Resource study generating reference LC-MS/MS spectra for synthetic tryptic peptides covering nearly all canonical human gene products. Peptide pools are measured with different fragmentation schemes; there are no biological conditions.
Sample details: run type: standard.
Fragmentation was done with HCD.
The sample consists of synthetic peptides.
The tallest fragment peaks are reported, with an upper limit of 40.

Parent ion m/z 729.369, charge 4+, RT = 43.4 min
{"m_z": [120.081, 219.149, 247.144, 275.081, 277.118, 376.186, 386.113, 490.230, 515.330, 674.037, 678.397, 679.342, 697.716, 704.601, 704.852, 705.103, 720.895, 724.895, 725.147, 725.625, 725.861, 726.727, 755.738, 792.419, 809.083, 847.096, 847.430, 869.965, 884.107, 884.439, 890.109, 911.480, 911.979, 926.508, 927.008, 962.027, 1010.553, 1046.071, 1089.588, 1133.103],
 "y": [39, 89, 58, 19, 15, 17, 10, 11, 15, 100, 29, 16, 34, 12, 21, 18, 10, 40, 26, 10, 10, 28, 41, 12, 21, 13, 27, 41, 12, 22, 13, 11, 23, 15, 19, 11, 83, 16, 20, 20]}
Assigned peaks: y5 = 515.330; y6 +Y = 678.397; y15^2 = 869.965; y16^2 +L = 926.508; y17^2 +A = 962.027; y18^2 +P = 1010.553; y18^3 = 674.037; y19^2 +A = 1046.071; y19^3 = 697.716; y20^2 +S = 1089.588; y20^3 = 726.727; y21^2 +S = 1133.103; y21^3 = 755.738; y22^3 +C(cam) = 809.083; y23^3 +N = 847.096; y24^3 +E = 890.109; y25^4 +F = 704.601; b2 +VF = 247.144; b3 +E = 376.186; b4 +N = 490.230; a2 = 219.149; int. NC(cam) = 275.081; int. FE = 277.118; immonium F = 120.081; y25^4 isotope = 704.852; y25^4 2nd isotope = 705.103; y23^3 isotope = 847.430; y16^2 isotope = 927.008
Top candidate: VFENC(cam)SSAPALGLERPEEHLYALVGR (90%)
Modifications: carbamidomethylation on C5
Chemical formula: C128H200N36O40S
Explained intensity: 81%
Cleavages seen: 13 of 25